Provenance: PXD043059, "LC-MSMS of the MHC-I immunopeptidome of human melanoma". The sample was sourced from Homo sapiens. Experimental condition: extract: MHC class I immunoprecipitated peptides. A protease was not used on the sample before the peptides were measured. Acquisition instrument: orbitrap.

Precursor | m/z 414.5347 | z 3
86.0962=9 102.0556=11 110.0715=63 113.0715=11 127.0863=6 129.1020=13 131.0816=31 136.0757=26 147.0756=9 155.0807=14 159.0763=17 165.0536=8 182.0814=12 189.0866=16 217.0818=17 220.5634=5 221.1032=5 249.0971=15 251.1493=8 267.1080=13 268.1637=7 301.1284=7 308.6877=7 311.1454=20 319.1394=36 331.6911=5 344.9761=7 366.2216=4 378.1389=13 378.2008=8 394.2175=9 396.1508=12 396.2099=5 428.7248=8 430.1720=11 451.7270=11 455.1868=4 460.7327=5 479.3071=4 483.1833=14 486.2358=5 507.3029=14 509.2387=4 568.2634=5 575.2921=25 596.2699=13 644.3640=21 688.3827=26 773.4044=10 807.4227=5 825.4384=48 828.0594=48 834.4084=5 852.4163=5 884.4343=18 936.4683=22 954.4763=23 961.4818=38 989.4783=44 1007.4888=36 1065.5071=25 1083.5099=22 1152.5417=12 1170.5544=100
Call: ASEEHLKQHY
Match probability: 99%
Modifications: none | Molecular formula: C54H80N16O18 | Monoisotopic mass: 1240.5836 Da | Mass error: -1.1 ppm | Intensity explained: 61% | Precursor neutral mass: 1240.582 Da | Order not shown by the fragments: K7-Q8
Fragment annotation: 86.0962 [L/I immonium] | 102.0556 [E immonium] | 110.0715 [H immonium] | 131.0816 [a_2] | 136.0757 [Y immonium] | 159.0763 [b_2] | 182.0814 [y_1] | 189.0866 [int(SE-CO)] | 217.0818 [int(SE)] | 249.0971 [int(EH-H2O)] | 251.1493 [int(HL)] | 267.1080 [int(EH)] | 301.1284 [y_2-H2O] | 319.1394 [y_2] | 378.1389 [int(EEH-H2O)] | 394.2175 [int(KQH)] | 396.1508 [int(EEH)] | 430.1720 [y_3-NH3] | 483.1833 [int(SEEH)] | 507.3029 [int(HLKQ)] | 509.2387 [int(EEHL)] | 575.2921 [y_4] | 688.3827 [y_5] | 825.4384 [y_6] | 936.4683 [y_7-H2O] | 954.4763 [y_7] | 1065.5071 [y_8-H2O] | 1083.5099 [y_8] | 1152.5417 [y_9-H2O] | 1170.5544 [y_9]